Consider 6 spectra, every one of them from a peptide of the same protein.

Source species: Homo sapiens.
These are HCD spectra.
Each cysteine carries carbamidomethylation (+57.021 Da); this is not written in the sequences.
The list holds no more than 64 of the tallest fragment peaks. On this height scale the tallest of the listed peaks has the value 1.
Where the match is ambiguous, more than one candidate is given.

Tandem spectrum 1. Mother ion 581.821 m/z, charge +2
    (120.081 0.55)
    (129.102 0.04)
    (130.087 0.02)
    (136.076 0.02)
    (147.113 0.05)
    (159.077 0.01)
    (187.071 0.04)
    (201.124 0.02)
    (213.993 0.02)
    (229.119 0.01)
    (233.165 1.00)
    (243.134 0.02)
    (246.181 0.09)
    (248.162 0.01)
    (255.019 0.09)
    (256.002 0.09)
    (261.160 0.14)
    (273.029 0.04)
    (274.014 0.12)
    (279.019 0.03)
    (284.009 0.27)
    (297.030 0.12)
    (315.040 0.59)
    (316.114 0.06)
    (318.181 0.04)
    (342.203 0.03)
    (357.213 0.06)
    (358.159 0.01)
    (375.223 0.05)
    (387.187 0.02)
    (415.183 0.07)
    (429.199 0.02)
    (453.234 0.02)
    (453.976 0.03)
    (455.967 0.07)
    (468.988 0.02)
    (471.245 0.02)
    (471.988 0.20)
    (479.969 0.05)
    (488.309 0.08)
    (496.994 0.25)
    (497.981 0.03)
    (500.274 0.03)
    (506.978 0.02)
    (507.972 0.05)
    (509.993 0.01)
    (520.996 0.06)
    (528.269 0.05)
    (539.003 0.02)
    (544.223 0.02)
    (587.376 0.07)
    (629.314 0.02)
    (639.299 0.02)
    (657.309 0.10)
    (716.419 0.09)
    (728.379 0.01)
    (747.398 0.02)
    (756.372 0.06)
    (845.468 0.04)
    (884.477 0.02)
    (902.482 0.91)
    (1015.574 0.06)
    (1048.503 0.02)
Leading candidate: FIGEEVLEVK - confident, 99%
Peak labels: 120.081 [F immonium], 129.102 [y1-H2O], 130.087 [y1-NH3], 147.113 [y1], 159.077 [int GE-CO], 187.071 [int GE], 201.124 [int EV-CO], 229.119 [int EV], 233.165 [a2], 243.134 [int LE], 246.181 [y2], 261.160 [b2], 316.114 [int GEE], 318.181 [b3], 342.203 [int EVL], 357.213 [y3-H2O], 358.159 [int EEV], 375.223 [y3], 415.183 [int GEEV], 429.199 [int IGEE], 471.245 [int EEVL], 488.309 [y4], 587.376 [y5], 716.419 [y6], 845.468 [y7], 884.477 [y8-H2O], 902.482 [y8], 1015.574 [y9]

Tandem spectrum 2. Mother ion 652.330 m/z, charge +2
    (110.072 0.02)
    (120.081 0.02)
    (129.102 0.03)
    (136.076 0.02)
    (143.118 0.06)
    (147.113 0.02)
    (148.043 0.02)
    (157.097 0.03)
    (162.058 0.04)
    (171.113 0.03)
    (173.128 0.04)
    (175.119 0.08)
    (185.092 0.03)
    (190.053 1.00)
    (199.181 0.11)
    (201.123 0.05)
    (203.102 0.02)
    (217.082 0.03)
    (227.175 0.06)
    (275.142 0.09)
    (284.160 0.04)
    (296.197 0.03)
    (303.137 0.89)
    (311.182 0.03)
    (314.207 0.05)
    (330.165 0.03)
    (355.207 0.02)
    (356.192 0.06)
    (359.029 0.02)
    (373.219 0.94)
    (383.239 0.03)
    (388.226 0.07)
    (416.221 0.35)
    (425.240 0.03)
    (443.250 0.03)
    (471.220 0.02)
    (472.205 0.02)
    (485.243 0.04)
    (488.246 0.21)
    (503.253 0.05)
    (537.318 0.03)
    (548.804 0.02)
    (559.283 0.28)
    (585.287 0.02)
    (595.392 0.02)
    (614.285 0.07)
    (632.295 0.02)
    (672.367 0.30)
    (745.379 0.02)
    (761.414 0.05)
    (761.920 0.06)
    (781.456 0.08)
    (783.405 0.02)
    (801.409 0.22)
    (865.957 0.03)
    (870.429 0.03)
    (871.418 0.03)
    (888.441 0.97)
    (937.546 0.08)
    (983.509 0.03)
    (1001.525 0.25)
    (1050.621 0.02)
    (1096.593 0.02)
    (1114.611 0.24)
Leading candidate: [Acetyl]-M[Oxidation]LLSEIADPTR - confident, 99%
Peak labels: 162.058 [a1], 173.128 [int LS-CO], 175.119 [y1], 190.053 [b1], 199.181 [int LL-CO], 201.123 [int LS], 217.082 [int SE], 227.175 [int LL], 275.142 [a2], 296.197 [int LLS-H2O], 303.137 [b2], 314.207 [int LLS], 330.165 [int LSE], 355.207 [y3-H2O], 356.192 [y3-NH3], 373.219 [y3], 388.226 [a3], 416.221 [b3], 443.250 [int LLSE], 471.220 [y4-NH3], 485.243 [b4-H2O], 488.246 [y4], 503.253 [b4], 548.804 [y10-H2O(2+)], 559.283 [y5], 614.285 [b5-H2O], 632.295 [b5], 672.367 [y6], 745.379 [b6], 783.405 [y7-H2O], 801.409 [y7], 870.429 [y8-H2O], 871.418 [y8-NH3], 888.441 [y8], 983.509 [y9-H2O], 1001.525 [y9], 1096.593 [y10-H2O], 1114.611 [y10]

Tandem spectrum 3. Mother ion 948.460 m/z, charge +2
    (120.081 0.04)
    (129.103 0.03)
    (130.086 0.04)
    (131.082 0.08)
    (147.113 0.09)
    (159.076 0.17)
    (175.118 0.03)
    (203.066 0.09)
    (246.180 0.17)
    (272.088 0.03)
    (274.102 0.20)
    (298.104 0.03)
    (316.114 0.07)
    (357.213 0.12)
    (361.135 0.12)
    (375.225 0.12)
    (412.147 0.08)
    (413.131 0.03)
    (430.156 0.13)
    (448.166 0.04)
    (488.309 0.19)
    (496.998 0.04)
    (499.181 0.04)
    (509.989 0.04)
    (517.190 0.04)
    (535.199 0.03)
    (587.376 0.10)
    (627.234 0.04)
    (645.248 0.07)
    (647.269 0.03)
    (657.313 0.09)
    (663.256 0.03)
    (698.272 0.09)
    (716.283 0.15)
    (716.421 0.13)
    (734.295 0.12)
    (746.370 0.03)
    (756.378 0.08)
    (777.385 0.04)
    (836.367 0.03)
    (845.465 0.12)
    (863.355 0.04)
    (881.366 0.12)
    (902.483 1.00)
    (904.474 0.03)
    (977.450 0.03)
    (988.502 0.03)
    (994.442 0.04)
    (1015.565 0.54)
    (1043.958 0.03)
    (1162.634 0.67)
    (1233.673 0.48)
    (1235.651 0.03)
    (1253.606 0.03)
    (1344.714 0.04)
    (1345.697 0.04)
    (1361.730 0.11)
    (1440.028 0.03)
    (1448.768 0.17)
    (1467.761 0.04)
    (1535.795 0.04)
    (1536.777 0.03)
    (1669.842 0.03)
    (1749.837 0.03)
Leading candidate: SADSSSQAFIGEEVLEVK - probable, 90%
Peak labels: 120.081 [F immonium], 129.103 [y1-H2O], 130.086 [y1-NH3], 131.082 [a2], 147.113 [y1], 159.076 [b2], 203.066 [int DS], 246.180 [y2], 274.102 [b3], 298.104 [int GEE-H2O], 316.114 [int GEE], 357.213 [y3-H2O], 361.135 [b4], 375.225 [y3], 430.156 [b5-H2O], 448.166 [b5], 488.309 [y4], 517.190 [b6-H2O], 535.199 [b6], 587.376 [y5], 645.248 [b7-H2O], 663.256 [b7], 716.283 [b8-H2O], 716.421 [y6], 734.295 [b8], 845.465 [y7], 863.355 [b9-H2O], 881.366 [b9], 902.483 [y8], 994.442 [b10], 1015.565 [y9], 1162.634 [y10], 1233.673 [y11], 1344.714 [y12-NH3], 1361.730 [y12], 1448.768 [y13], 1535.795 [y14], 1749.837 [b17]

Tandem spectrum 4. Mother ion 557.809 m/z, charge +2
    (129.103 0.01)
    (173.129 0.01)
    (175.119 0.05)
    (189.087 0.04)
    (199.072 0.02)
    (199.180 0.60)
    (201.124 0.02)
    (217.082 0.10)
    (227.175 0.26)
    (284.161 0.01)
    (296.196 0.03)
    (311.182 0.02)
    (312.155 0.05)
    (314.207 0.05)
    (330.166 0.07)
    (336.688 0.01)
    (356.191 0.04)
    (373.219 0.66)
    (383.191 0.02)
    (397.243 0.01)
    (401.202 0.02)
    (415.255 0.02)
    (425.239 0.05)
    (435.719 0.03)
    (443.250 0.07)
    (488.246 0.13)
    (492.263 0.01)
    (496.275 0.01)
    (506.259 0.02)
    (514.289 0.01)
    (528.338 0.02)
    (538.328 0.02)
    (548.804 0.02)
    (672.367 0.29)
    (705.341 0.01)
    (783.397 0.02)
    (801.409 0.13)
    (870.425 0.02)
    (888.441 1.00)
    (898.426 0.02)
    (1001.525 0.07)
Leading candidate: LLSEIADPTR - confident, 99%
Peak labels: 173.129 [int LS-CO], 175.119 [y1], 189.087 [int SE-CO], 199.072 [int SE-H2O], 199.180 [a2], 201.124 [int LS], 217.082 [int SE], 227.175 [b2], 296.196 [b3-H2O], 312.155 [int LSE-H2O], 314.207 [b3], 330.166 [int LSE], 336.688 [y6(2+)], 356.191 [y3-NH3], 373.219 [y3], 401.202 [int SEIA], 415.255 [a4], 425.239 [b4-H2O], 435.719 [y8-H2O(2+)], 443.250 [b4], 488.246 [y4], 492.263 [y9-H2O(2+)], 538.328 [b5-H2O], 548.804 [parent-H2O(2+)], 672.367 [y6], 783.397 [y7-H2O], 801.409 [y7], 870.425 [y8-H2O], 888.441 [y8], 1001.525 [y9]

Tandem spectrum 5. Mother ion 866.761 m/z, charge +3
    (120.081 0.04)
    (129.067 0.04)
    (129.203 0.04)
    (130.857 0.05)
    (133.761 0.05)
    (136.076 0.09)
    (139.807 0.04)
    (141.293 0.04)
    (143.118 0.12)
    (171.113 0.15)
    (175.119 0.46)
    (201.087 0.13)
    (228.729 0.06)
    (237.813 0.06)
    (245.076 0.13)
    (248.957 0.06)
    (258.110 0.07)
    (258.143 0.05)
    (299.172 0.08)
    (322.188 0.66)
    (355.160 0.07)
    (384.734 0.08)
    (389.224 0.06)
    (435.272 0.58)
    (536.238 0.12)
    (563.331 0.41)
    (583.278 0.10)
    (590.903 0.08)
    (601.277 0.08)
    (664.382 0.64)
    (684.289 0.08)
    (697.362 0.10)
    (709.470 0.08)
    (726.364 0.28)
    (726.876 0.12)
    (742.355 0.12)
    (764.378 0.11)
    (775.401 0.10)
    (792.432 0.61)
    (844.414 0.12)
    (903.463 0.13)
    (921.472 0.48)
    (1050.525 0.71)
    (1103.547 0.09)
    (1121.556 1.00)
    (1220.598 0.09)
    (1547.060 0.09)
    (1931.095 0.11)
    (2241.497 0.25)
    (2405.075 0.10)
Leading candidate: GLQNSTLYSGLDEVAEEQTQLFR - confident, 99%
Peak labels: 120.081 [F immonium], 136.076 [Y immonium], 143.118 [a2], 171.113 [b2], 175.119 [y1], 201.087 [int AE], 245.076 [int DE], 258.110 [int EQ], 258.143 [int SGL], 299.172 [b3], 322.188 [y2], 435.272 [y3], 563.331 [y4], 583.278 [b6-H2O], 664.382 [y5], 697.362 [b7-NH3], 775.401 [y6-NH3], 792.432 [y6], 903.463 [y7-H2O], 921.472 [y7], 1050.525 [y8], 1103.547 [y9-H2O], 1121.556 [y9]

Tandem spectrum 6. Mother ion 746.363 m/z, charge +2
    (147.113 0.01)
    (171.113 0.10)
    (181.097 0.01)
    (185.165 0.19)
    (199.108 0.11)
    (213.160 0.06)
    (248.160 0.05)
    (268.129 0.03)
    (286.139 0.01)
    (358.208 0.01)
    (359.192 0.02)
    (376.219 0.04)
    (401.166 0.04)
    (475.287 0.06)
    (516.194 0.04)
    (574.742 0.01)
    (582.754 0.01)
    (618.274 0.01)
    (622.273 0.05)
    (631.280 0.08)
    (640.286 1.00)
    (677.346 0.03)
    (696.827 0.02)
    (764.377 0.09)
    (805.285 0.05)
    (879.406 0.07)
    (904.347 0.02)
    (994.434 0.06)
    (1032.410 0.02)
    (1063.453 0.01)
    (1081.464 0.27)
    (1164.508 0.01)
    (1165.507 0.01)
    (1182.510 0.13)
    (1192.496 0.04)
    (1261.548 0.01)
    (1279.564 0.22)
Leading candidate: VIPTSDDSSDVQTK - confident, 99%
Peak labels: 147.113 [y1], 171.113 [int PT-CO], 181.097 [int PT-H2O], 185.165 [a2], 199.108 [int PT], 213.160 [b2], 248.160 [y2], 268.129 [int PTS-H2O], 286.139 [int PTS], 358.208 [y3-H2O], 359.192 [y3-NH3], 376.219 [y3], 401.166 [int PTSD], 475.287 [y4], 516.194 [int PTSDD], 582.754 [y11-H2O(2+)], 631.280 [y12-H2O(2+)], 640.286 [y12(2+)], 677.346 [y6], 696.827 [y13(2+)], 764.377 [y7], 879.406 [y8], 994.434 [y9], 1063.453 [y10-H2O], 1081.464 [y10], 1164.508 [y11-H2O], 1165.507 [y11-H2O iso1], 1182.510 [y11], 1261.548 [y12-H2O], 1279.564 [y12]

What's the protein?
Cyclic AMP-dependent transcription factor ATF-6 beta (ATF6B, Q99941).

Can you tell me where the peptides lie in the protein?
MLLSEIADPTR (5-15), LLSEIADPTR (6-15), GLQNSTLYSGLDEVAEEQTQLFR (28-50), VIPTSDDSSDVQTK (151-164), SADSSSQAFIGEEVLEVK (182-199), FIGEEVLEVK (190-199).

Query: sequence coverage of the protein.
covered=66; length=703 residues; coverage=9%